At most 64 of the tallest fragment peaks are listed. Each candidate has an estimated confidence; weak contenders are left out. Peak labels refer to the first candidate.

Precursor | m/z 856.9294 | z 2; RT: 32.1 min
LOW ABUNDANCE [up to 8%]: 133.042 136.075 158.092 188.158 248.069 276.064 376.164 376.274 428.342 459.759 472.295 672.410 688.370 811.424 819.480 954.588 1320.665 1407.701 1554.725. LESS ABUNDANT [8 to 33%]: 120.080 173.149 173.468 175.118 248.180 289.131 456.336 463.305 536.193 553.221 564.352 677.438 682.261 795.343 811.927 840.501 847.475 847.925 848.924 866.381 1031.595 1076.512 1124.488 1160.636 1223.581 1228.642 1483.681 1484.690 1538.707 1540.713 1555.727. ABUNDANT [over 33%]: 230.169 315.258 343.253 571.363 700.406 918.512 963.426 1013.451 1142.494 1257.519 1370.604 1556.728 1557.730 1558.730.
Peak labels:
175.118,y1
553.221,y4
682.261,y5
795.343,y6
866.381,y7
1013.451,y8
1142.494,y9
1257.519,y10
1370.604,y11
343.253,b1
456.336,b2
571.363,b3
700.406,b4
847.475,b5
918.512,b6
1031.595,b7
1160.636,b8
1320.665,b9
1407.701,b10
158.092,y1-NH3
289.131,y2-NH3
376.164,y3-NH3
536.193,y4-NH3
1124.488,y9-H2O
315.258,a1
428.342,a2
672.410,a4
819.480,a5
847.925,parent-H2O²⁺
248.069,int(C(cam)S)
120.080,immonium F
133.042,immonium C(cam)
230.169,cleaved tag
Candidates:
  (tmt)-ILDEFAIEC(cam)SMR [99%]
Modifications: a TMT 6/10/11-plex tag on the N-terminus and carbamidomethylation on C9; Calculated mass: 1711.8476 Da; Error: -2.0 ppm; Bond coverage: 11 of 11; From protein: Metalloendopeptidase-like protein (CTHT_0036690, G0S7K9); Position in protein: 97-108; Taxon: Chaetomium thermophilum; Order taken from the database: none

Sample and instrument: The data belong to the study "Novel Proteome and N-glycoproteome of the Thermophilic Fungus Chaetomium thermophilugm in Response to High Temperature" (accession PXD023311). The sample comes from Thermochaetoides thermophila. Sample details: strain: CGMCC 3.17990; material: mycelium; medium: CCM medium; time: 3 days growth; temperature: 30, 50 and 55 °C mixed in one TMT set; fraction: 14. The sample was digested using trypsin. Recorded with HCD fragmentation (instrument: Q Exactive Plus).